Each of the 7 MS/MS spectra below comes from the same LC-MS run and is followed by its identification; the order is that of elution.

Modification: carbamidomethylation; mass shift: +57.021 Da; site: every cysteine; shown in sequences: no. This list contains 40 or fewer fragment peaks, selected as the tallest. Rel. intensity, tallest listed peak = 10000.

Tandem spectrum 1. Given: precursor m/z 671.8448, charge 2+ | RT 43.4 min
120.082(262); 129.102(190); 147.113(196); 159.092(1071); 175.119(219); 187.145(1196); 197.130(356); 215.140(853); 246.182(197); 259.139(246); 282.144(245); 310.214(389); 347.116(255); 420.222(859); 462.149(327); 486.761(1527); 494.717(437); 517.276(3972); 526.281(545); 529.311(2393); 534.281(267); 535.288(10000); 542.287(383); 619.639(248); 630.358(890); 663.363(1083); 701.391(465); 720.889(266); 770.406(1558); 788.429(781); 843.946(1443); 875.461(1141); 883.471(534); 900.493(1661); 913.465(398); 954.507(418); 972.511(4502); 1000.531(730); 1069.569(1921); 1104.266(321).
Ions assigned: 175.12: y1 +R; 420.22: y4 +SGT; 517.28: y5 +P; 630.36: y6 +L; 701.39: y7 +A; 788.43: y8 +S; 875.46: y9 +S; 972.51: y10 +P; 486.76: y10++; 1069.57: y11 +P; 535.29: y11++; 259.14: y2-NH3; 954.51: y10-H2O; 526.28: y11-H2O++; 282.14: PPS internal
Candidate: CLPPSSALPSGTR
Assignment confidence: firm
Formula: C56H95N17O19S | Bonds covered: 9 of 12 | From protein: TIR domain-containing adapter molecule 1 (TICAM1, Q8IUC6) | Protein's organism: Homo sapiens

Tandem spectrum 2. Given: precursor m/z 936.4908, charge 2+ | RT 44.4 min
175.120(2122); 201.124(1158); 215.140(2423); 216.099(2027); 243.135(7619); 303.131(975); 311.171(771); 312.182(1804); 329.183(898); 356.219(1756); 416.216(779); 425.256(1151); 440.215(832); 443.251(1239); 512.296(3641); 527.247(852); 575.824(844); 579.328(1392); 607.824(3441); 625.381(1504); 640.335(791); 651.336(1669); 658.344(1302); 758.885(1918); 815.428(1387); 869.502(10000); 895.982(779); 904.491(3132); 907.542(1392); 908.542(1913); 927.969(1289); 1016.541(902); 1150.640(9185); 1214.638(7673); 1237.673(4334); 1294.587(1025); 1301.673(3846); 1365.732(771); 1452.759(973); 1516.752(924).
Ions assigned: 175.12: y1 +R; 312.18: y2 +H; 512.30: y4 +SL; 625.38: y5 +L; 869.50: y7 +PF; 1016.54: y8 +M[+15.9949]; 1214.64: y10 +PT; 607.82: y10++; 1301.67: y11 +S; 651.34: y11++; 1516.75: y13 +SQ; 758.89: y13++; 815.43: y14++ +I; 243.14: b2 +LE; 356.22: b3 +I; 443.25: b4 +S; 658.34: b6 +QS; 1150.64: y10-CH4SO; 575.82: y10-CH4SO++; 1237.67: y11-CH4SO; 1365.73: y12-CH4SO; 1452.76: y13-CH4SO; 640.34: b6-H2O; 215.14: a2; 904.49: precursor-CH4SO++; 201.12: IS internal; 216.10: SQ internal; 303.13: SQS internal; 311.17: ISQ-H2O internal; 329.18: ISQ internal; 416.22: ISQS internal
Candidate: LEISQSPTM[+15.9949]PFLSLHR
Assignment confidence: firm
Formula: C83H134N22O25S | Bonds covered: 11 of 15 | From protein: TIR domain-containing adapter molecule 1 (TICAM1, Q8IUC6) | Protein's organism: Homo sapiens

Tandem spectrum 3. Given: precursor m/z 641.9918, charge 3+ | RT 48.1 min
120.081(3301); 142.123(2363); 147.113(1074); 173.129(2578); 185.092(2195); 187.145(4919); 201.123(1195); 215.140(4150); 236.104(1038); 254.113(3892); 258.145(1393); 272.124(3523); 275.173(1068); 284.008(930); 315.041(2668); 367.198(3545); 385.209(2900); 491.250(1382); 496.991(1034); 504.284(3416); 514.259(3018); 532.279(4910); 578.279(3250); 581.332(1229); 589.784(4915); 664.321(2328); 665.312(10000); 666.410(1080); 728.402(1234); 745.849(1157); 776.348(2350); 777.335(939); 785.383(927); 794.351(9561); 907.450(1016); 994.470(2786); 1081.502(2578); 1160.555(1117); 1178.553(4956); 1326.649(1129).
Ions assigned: 147.11: y1 +K; 275.17: y2 +Q; 491.25: y4 +SE; 578.28: y5 +S; 665.31: y6 +S; 794.35: y7 +E; 907.45: y8 +L; 994.47: y9 +S; 1081.50: y10 +S; 1178.55: y11 +P; 589.78: y11++; 215.14: b2 +LT; 258.15: y2-NH3; 776.35: y7-H2O; 777.34: y7-NH3; 1160.56: y11-H2O; 581.33: b6-H2O; 728.40: b7-H2O; 187.15: a2; 173.13: SL-CO internal; 185.09: PS internal; 201.12: SL internal; 254.11: PSS-H2O internal; 272.12: PSS internal; 385.21: PSSL internal; 532.28: PSSLF internal; 120.08: F immonium
Candidate: LTPSSLFPSSLESSSEQK
Assignment confidence: firm
Formula: C83H134N20O32 | Bonds covered: 11 of 17 | From protein: TIR domain-containing adapter molecule 1 (TICAM1, Q8IUC6) | Protein's organism: Homo sapiens

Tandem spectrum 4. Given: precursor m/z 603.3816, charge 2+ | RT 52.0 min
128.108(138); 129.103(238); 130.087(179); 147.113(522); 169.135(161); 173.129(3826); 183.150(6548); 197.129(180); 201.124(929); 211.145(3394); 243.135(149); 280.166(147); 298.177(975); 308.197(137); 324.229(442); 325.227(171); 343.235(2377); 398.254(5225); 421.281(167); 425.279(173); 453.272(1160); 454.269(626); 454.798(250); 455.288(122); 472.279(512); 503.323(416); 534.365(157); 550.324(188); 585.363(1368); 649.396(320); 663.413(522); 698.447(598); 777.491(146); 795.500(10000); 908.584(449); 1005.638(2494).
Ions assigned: 147.11: y1 +K; 343.24: y3 +PV; 472.28: y4 +E; 585.36: y5 +L; 698.45: y6 +I; 795.50: y7 +P; 398.25: y7++; 908.58: y8 +L; 454.80: y8++; 1005.64: y9 +P; 503.32: y9++; 201.12: b2 +SL; 298.18: b3 +P; 129.10: y1-H2O; 130.09: y1-NH3; 325.23: y3-H2O; 454.27: y4-H2O; 777.49: y7-H2O; 280.17: b3-H2O; 173.13: a2; 169.14: PV-CO internal; 183.15: LP-CO internal; 197.13: PV internal; 211.15: LP internal; 243.14: LE internal; 308.20: PLP internal; 324.23: LPL internal; 421.28: LPLP internal; 453.27: PILE internal; 534.37: PLPIL internal; 550.32: PILEP internal; 649.40: PILEPV internal; 663.41: PLPILE internal
Candidate: SLPLPILEPVK
Assignment confidence: firm
Formula: C58H100N12O15 | Bonds covered: 8 of 10 | From protein: TIR domain-containing adapter molecule 1 (TICAM1, Q8IUC6) | Protein's organism: Homo sapiens

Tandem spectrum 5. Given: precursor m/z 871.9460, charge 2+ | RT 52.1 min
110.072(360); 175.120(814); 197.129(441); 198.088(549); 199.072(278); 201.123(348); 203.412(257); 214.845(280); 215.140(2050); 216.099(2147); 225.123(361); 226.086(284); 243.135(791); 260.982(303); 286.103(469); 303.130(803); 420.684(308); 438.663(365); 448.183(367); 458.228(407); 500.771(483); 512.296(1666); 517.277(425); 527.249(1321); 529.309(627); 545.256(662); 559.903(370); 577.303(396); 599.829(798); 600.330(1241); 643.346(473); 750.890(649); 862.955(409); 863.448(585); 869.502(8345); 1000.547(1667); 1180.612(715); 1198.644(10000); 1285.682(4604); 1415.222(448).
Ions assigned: 175.12: y1 +R; 512.30: y4 +SLH; 869.50: y7 +PFL; 1000.55: y8 +M; 500.77: y8++; 1198.64: y10 +PT; 599.83: y10++; 1285.68: y11 +S; 643.35: y11++; 750.89: y13++ +SQ; 243.14: b2 +EI; 458.23: b4 +SQ; 545.26: b5 +S; 225.12: b2-H2O; 527.25: b5-H2O; 215.14: a2; 862.96: precursor-H2O++; 863.45: precursor-NH3++; 198.09: SQ-H2O internal; 201.12: IS internal; 216.10: SQ internal; 303.13: SQS internal; 110.07: H immonium
Candidate: EISQSPTMPFLSLHR
Assignment confidence: good
Formula: C77H123N21O23S | Bonds covered: 7 of 14 | From protein: TIR domain-containing adapter molecule 1 (TICAM1, Q8IUC6) | Protein's organism: Homo sapiens

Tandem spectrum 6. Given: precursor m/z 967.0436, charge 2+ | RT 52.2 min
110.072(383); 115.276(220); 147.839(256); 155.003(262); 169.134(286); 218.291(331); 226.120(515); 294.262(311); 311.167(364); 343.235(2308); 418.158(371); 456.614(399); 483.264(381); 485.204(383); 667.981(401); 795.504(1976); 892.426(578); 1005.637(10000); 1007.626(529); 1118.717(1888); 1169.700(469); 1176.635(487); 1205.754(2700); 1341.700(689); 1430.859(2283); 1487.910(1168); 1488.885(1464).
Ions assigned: 343.24: y3 +PVK; 795.50: y7; 1005.64: y9 +PL; 1118.72: y10 +L; 1205.75: y11 +S; 1430.86: y13 +PQ; 1487.91: y14 +G; 485.20: b6-H2O; 226.12: PQ internal
Candidate: TEGSAGPQSLPLPILEPVK
Assignment confidence: good
Formula: C87H145N21O28 | Bonds covered: 7 of 18 | From protein: TIR domain-containing adapter molecule 1 (TICAM1, Q8IUC6) | Protein's organism: Homo sapiens

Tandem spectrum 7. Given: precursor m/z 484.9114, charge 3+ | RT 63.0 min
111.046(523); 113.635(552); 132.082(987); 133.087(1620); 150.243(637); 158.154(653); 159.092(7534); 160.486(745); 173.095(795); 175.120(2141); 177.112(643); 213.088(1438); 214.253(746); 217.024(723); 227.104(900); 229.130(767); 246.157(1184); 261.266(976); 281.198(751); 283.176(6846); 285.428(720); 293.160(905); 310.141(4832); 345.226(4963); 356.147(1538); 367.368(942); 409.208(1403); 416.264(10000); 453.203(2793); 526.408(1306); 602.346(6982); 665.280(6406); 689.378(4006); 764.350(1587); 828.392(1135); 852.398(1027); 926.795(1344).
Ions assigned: 175.12: y1 +R; 246.16: y2 +A; 345.23: y3 +V; 416.26: y4 +A; 602.35: y5 +W; 689.38: y6 +S; 227.10: b2 +PE; 356.15: b3 +E; 453.20: b4 +P; 665.28: b6 +PD; 764.35: b7 +V; 229.13: y2-NH3; 293.16: y5-NH3++; 213.09: PD internal; 310.14: PPD internal; 409.21: PPDV internal; 159.09: W immonium
Candidate: PEEPPDVSWAVAR
Assignment confidence: firm
Formula: C65H97N17O21 | Bonds covered: 10 of 12 | From protein: TIR domain-containing adapter molecule 1 (TICAM1, Q8IUC6) | Protein's organism: Homo sapiens

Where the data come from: The sample material stems from Homo sapiens. How were the ions fragmented? By HCD.